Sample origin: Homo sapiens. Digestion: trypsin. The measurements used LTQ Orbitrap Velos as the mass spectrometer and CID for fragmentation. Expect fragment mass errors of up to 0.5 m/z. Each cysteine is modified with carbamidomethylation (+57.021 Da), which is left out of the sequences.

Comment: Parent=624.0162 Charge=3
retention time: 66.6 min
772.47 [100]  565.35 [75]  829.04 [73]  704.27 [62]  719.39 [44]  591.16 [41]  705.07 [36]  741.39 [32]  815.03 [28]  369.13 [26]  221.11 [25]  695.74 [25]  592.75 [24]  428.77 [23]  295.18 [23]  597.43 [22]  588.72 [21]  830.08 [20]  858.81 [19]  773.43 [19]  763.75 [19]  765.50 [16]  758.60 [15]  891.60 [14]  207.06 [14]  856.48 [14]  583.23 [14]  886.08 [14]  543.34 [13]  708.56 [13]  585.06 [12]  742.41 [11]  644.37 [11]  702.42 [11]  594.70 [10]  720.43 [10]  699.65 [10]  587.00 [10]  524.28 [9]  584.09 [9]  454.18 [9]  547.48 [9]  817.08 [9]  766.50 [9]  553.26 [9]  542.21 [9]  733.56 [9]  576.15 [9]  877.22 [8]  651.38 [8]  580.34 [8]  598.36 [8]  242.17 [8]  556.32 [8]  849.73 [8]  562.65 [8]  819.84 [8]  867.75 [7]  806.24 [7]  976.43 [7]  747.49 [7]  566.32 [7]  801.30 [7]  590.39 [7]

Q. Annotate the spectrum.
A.
  242.17 y2
  428.77 y7^2
  454.18 y4
  553.26 y13^3
  556.32 y9-H2O^2
  565.35 y9^2
  576.15 b9^2
  583.23 y5
  591.16 y14^3
  644.37 b10^2
  702.42 y6-NH3
  704.27 y11^2
  719.39 y6
  720.43 y6 M+1
  741.39 b6
  742.41 b6 M+1
  758.60 b12^2
  772.47 y12^2
  815.03 b13^2
  829.04 y13^2
  856.48 y7
  858.81 b14^2
  886.08 y14^2

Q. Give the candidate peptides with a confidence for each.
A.
  VNLK[Label:13C(6)15N(2)]YDSWHK[Label:13C(6)15N(2)]EVLSK[Label:13C(6)15N(2)], 0.99